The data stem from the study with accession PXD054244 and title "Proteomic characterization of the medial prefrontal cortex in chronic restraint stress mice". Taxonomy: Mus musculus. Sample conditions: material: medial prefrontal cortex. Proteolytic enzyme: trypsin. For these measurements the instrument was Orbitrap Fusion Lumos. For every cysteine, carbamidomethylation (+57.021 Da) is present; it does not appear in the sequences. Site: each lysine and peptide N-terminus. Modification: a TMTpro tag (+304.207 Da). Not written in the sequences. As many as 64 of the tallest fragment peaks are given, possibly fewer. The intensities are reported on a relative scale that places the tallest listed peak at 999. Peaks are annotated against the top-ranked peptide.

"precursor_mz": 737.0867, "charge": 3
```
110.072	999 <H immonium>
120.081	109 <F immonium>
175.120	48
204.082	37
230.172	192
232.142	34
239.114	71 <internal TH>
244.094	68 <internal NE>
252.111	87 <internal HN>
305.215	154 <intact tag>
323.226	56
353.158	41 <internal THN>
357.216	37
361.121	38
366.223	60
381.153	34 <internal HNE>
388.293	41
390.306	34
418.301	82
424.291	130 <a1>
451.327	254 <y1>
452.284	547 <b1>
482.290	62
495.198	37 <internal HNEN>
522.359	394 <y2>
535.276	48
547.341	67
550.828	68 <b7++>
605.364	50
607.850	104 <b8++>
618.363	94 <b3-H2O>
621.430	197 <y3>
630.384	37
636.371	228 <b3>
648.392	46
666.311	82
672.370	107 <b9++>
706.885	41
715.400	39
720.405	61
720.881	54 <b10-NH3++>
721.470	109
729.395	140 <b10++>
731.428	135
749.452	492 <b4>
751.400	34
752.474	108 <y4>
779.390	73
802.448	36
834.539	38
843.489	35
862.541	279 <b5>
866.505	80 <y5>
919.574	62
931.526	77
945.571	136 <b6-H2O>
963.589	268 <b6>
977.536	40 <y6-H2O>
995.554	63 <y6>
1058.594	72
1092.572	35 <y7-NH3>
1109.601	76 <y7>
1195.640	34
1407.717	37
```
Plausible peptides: {"FPSLLTHNENMVAK": "almost certain"}
Modified residues: only the fixed ones
Precursor mass error: +7.3 ppm
Share of listed intensity explained: 74%
Bond coverage: 12 of 13
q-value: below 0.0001
Protein: Large ribosomal subunit protein uL1 (Rpl10a, P53026)
Organism: Mus musculus
Observed mass: 2208.238 Da